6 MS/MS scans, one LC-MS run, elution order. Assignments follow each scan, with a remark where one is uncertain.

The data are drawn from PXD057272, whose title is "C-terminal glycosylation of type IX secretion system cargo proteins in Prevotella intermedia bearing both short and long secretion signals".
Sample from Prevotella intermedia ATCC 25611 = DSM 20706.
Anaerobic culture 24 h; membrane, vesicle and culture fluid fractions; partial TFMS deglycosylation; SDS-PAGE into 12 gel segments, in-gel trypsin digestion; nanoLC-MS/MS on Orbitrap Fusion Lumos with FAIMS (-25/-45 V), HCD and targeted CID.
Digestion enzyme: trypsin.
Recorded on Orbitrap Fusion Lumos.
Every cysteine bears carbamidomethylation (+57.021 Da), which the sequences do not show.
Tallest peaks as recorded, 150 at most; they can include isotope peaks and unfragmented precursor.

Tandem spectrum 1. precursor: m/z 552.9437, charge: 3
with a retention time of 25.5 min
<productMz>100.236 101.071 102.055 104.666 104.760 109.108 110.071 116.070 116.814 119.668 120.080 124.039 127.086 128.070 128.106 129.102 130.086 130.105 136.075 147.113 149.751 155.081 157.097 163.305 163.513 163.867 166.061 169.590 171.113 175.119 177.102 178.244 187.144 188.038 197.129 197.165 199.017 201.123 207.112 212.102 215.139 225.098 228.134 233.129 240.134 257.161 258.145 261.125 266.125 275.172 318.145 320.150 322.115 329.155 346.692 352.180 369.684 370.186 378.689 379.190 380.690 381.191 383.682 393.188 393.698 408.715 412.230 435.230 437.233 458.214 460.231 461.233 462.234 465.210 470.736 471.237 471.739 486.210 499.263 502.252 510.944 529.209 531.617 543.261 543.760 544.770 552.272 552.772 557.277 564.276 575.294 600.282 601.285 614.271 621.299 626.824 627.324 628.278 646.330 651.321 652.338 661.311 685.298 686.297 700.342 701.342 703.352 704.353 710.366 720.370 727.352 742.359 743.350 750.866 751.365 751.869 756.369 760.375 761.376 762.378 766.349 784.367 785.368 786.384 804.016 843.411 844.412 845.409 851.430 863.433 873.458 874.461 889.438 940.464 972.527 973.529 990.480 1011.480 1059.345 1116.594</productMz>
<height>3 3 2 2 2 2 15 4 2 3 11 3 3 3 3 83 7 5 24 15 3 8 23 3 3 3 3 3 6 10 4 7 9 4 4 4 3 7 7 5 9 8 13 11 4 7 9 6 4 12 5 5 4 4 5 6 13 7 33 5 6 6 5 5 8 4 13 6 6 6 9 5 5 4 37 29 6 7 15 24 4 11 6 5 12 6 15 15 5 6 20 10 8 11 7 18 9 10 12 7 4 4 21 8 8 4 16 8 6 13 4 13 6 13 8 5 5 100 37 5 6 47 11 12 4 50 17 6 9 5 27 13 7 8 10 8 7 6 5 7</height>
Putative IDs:
1. GVTM(ox)HE(me)VIGGFSHQK (prob. 85%)
Elemental formula: C72H113N21O22S; Monoisotopic mass: 1655.8090 Da; Share of listed intensity explained: 51%; Precursor neutral mass: 1655.809 Da
Peak assignments: 101.071: immonium Q | 110.071: immonium H | 120.080: immonium F | 129.102: a2 | 130.086: y1-NH3 | 130.105: a2 isotope | 147.113: y1 | 157.097: b2 | 171.113: int. IG | 201.123: int. VT | 225.098: int. SH | 228.134: int. IGG | 240.134: b3-H2O | 257.161: y2-H2O | 258.145: b3 | 266.125: int. HQ | 275.172: y2 | 352.180: y6++ | 380.690: y7++ | 381.191: y7++ isotope | 383.682: b7-H2O++ | 412.230: y3 | 437.233: y8++ | 499.263: y4 | 529.209: int. TM(ox)HE(me) | 621.299: b6-CH4SO | 626.824: y11++ | 627.324: y11++ isotope | 646.330: y5 | 685.298: b6 | 686.297: b6 isotope | 700.342: y12++ | 703.352: y6 | 704.353: y6 isotope | 720.370: b7-CH4SO | 742.359: y7-H2O | 743.350: y7-NH3 | 750.866: y13++ | 751.365: y13++ isotope | 751.869: y13++ 2nd isotope | 756.369: a7 | 760.375: y7 | 761.376: y7 isotope | 762.378: y7 2nd isotope | 766.349: b7-H2O | 784.367: b7 | 785.368: b7 isotope | 873.458: y8 | 874.461: y8 isotope | 972.527: y9 | 973.529: y9 isotope

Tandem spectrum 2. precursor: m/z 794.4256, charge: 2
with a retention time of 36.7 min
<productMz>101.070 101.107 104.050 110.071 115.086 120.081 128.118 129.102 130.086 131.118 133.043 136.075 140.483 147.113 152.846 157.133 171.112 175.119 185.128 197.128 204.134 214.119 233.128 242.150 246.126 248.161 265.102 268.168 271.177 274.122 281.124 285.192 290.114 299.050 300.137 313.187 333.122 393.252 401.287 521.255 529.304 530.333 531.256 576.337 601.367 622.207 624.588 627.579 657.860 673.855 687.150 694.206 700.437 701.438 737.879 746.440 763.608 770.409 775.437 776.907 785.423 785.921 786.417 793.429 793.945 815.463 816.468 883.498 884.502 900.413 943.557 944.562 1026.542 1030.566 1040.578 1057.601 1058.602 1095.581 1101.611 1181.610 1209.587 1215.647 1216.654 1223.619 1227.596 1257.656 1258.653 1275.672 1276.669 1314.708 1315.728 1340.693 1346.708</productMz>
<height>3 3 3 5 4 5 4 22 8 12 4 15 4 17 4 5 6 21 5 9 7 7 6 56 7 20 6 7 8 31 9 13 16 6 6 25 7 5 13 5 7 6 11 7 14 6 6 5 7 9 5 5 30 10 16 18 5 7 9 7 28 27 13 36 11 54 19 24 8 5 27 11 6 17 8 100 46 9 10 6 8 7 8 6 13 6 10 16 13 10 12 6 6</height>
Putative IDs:
1. AGLAW(diox)NKDVAELIR (prob. 90%)
Elemental formula: C70H114N20O22; Monoisotopic mass: 1586.8417 Da; Share of listed intensity explained: 55%; Precursor neutral mass: 1586.837 Da
Peak assignments: 101.070: a2 | 101.107: immonium K | 157.133: int. LA-CO | 171.112: int. GL | 175.119: y1 | 185.128: int. LA | 242.150: b3 | 271.177: y2-NH3 | 285.192: a4 | 290.114: int. AW(diox) | 313.187: b4 | 333.122: int. W(diox)N | 401.287: y3 | 521.255: b10-NH3++ | 529.304: y9++ | 530.333: y4 | 531.256: b5 | 601.367: y5 | 673.855: y11++ | 700.437: y6 | 701.438: y6 isotope | 785.423: parent-H2O++ | 785.921: parent-H2O++ isotope | 786.417: parent-H2O++ 2nd isotope | 815.463: y7 | 816.468: y7 isotope | 943.557: y8 | 944.562: y8 isotope | 1040.578: y9-NH3 | 1057.601: y9 | 1058.602: y9 isotope | 1257.656: y10-H2O | 1258.653: y10-NH3 | 1275.672: y10 | 1276.669: y10 isotope | 1346.708: y11

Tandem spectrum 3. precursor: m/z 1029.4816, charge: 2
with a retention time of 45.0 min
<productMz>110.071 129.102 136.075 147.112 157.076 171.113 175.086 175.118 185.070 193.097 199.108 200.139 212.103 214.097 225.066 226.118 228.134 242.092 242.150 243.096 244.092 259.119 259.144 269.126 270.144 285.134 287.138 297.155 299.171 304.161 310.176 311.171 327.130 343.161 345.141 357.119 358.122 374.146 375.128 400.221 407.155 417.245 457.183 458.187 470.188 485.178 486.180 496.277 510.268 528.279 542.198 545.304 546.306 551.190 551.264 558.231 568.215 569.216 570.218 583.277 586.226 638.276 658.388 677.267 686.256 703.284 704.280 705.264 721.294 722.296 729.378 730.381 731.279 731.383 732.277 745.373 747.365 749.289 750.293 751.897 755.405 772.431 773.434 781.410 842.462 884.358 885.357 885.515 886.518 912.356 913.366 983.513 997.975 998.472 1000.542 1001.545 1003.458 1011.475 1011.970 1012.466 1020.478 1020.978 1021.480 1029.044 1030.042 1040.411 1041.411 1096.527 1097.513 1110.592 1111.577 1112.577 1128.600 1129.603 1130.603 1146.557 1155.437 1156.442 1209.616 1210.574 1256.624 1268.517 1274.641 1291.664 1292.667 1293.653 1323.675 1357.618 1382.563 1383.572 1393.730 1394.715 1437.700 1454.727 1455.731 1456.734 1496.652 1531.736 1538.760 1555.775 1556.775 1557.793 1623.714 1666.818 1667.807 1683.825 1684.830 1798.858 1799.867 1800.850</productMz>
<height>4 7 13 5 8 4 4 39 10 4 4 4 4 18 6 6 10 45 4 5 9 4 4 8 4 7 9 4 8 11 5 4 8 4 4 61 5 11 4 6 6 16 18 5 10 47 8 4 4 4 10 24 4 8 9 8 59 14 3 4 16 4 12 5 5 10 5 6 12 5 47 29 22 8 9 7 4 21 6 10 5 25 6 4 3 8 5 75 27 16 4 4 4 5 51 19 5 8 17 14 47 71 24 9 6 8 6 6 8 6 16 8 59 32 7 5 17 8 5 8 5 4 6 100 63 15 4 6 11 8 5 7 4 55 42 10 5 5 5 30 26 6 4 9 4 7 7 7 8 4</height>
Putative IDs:
1. W(ox)GDQTYYQDLNIQLER (prob. 70%)
Precursor neutral mass: 2056.949 Da
Peak assignments: 136.075: immonium Y | 175.086: a1 | 175.118: y1 | 200.139: int. LN-CO | 228.134: int. LN | 242.092: b2-H2O | 242.150: int. IQ | 243.096: b2-H2O isotope | 244.092: int. DQ | 287.138: y2-NH3 | 304.161: y2 | 327.130: int. DQT-H2O | 343.161: int. DLN | 345.141: int. DQT | 357.119: b3-H2O | 358.122: b3-H2O isotope | 375.128: b3 | 400.221: y3-NH3 | 407.155: int. YQD | 417.245: y3 | 485.178: b4-H2O | 486.180: b4-H2O isotope | 528.279: y4-NH3 | 545.304: y4 | 546.306: y4 isotope | 570.218: int. YYQD | 586.226: b5-H2O | 658.388: y5 | 749.289: b6-H2O | 750.293: b6-H2O isotope | 755.405: y6-NH3 | 772.431: y6 | 773.434: y6 isotope | 885.515: y7 | 886.518: y7 isotope | 912.356: b7-H2O | 913.366: b7-H2O isotope | 983.513: y8-NH3 | 1000.542: y8 | 1001.545: y8 isotope | 1020.478: parent-H2O++ | 1020.978: parent-H2O++ isotope | 1021.480: parent-H2O++ 2nd isotope | 1040.411: b8-H2O | 1041.411: b8-H2O isotope | 1110.592: y9-H2O | 1111.577: y9-NH3 | 1112.577: y9-NH3 isotope | 1128.600: y9 | 1129.603: y9 isotope | 1130.603: y9 2nd isotope | 1155.437: b9-H2O | 1156.442: b9-H2O isotope | 1268.517: b10-H2O | 1274.641: y10-NH3 | 1291.664: y10 | 1292.667: y10 isotope | 1382.563: b11-H2O | 1383.572: b11-H2O isotope | 1437.700: y11-NH3 | 1454.727: y11 | 1455.731: y11 isotope | 1456.734: y11 2nd isotope | 1538.760: y12-NH3 | 1555.775: y12 | 1556.775: y12 isotope | 1623.714: b13-H2O | 1666.818: y13-NH3 | 1683.825: y13 | 1684.830: y13 isotope | 1798.858: y14 | 1799.867: y14 isotope

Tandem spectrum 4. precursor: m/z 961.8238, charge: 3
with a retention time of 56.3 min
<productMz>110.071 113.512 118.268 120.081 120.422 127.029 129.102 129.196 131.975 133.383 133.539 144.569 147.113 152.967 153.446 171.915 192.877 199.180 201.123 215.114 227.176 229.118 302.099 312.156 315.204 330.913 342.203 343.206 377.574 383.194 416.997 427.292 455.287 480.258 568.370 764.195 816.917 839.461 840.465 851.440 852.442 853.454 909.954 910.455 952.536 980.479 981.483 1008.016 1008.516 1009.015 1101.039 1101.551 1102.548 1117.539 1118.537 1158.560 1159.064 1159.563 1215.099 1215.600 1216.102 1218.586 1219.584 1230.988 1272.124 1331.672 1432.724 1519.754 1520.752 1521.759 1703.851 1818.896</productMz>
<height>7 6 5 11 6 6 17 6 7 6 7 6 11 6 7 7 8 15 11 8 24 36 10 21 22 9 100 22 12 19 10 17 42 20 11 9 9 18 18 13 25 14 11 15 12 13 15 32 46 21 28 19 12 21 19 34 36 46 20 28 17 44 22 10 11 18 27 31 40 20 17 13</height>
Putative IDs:
1. LDILLN(deam)GEPVDALSTLTHESNAVTFGR (prob. 40%)
Precursor neutral mass: 2882.450 Da
Peak assignments: 110.071: immonium H | 120.081: immonium F | 199.180: int. IL-CO | 201.123: a2 | 215.114: y2-NH3 | 227.176: int. IL | 229.118: b2 | 302.099: int. N(deam)GE | 312.156: int. PVD | 342.203: b3 | 343.206: b3 isotope | 383.194: int. GEPV | 427.292: a4 | 455.287: b4 | 480.258: y4 | 568.370: b5 | 816.917: y15++ | 851.440: y8 | 852.442: y16++ | 909.954: y17++ | 910.455: y17++ isotope | 980.479: y9 | 981.483: y9 isotope | 1008.016: y19++ | 1008.516: b19-NH3++ | 1009.015: b19-NH3++ isotope | 1101.039: y21++ | 1117.539: y10 | 1118.537: y10 isotope | 1158.560: y22++ | 1159.064: y22++ isotope | 1159.563: y22++ 2nd isotope | 1215.099: y23++ | 1215.600: y23++ isotope | 1216.102: y23++ 2nd isotope | 1218.586: y11 | 1219.584: y11 isotope | 1331.672: y12 | 1432.724: y13 | 1519.754: y14 | 1520.752: y14 isotope | 1521.759: y14 2nd isotope | 1818.896: y17

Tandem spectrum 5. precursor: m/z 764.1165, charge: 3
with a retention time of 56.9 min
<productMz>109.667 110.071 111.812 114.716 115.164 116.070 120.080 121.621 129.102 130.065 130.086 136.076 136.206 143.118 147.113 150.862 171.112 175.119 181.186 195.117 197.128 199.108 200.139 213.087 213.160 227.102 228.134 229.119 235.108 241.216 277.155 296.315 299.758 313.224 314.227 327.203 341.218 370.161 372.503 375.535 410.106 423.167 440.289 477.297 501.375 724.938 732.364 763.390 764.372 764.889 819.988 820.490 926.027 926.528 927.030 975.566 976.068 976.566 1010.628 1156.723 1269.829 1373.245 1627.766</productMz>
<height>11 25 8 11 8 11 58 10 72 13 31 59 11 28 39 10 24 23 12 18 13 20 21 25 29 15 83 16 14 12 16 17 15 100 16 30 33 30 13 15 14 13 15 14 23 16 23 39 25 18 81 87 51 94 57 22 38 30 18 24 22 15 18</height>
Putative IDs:
1. LGGIVPDPE(me)EIVEALKDKLIK (prob. 20%)
2. LGGIVPDPEE(me)IVEALKDKLIK (prob. 20%)
Precursor neutral mass: 2289.328 Da
Peak assignments (best match): 129.102: y1-H2O | 130.086: y1-NH3 | 143.118: a2 | 147.113: y1 | 171.112: b2 | 200.139: a3 | 228.134: b3 | 313.224: a4 | 314.227: a4 isotope | 327.203: int. GGIV | 341.218: b4 | 370.161: int. PE(me)E | 440.289: b5 | 501.375: y4 | 819.988: y14++ | 820.490: y14++ isotope | 926.027: y16++ | 926.528: y16++ isotope | 927.030: y16++ 2nd isotope | 975.566: y17++ | 976.068: y17++ isotope | 976.566: y17++ 2nd isotope | 1156.723: y10 | 1269.829: y11

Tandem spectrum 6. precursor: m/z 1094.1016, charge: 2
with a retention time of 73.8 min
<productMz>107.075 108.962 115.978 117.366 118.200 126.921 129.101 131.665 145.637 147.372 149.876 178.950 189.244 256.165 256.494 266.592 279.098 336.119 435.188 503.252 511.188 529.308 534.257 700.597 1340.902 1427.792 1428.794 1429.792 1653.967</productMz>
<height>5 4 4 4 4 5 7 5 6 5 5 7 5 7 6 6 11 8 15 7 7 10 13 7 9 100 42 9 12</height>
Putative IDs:
1. N(deam)YGVVLIPEGLIEFIPSIGR (prob. 85%)
Elemental formula: C103H163N23O29; Monoisotopic mass: 2186.1987 Da; Share of listed intensity explained: 68%; Organism: Prevotella intermedia; Precursor neutral mass: 2186.189 Da
Peak assignments: 256.165: int. GVV | 279.098: b2 | 336.119: b3 | 435.188: b4 | 529.308: y5 | 534.257: b5 | 1427.792: y13 | 1428.794: y13 isotope | 1429.792: y13 2nd isotope | 1653.967: y15